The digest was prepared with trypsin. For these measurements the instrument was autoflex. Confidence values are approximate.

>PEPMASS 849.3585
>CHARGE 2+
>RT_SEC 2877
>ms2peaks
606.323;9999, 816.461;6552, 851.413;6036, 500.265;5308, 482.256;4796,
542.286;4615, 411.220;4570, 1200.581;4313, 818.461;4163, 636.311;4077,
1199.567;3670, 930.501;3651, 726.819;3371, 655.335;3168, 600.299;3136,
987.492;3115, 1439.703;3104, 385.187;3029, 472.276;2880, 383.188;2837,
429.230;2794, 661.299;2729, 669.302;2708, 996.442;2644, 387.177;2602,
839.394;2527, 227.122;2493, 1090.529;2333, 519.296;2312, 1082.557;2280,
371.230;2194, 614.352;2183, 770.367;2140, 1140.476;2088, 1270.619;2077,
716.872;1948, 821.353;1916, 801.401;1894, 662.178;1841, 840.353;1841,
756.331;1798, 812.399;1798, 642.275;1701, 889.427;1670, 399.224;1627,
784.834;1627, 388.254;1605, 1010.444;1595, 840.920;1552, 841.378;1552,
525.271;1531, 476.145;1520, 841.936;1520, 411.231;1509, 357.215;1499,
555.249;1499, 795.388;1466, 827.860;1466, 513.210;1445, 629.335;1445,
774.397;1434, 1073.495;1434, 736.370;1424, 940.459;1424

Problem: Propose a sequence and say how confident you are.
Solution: GMGDSC(cam)C(cam)NPLSMGAIK - 99%

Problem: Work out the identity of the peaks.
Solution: y4-17 371.230, y4 388.254, y5 519.296, y6 606.323, y12(2+) 669.302, y13(2+) 726.819, y8 816.461, precursor-18(2+) 840.353, y9 930.501, y10-17 1073.495, y10 1090.529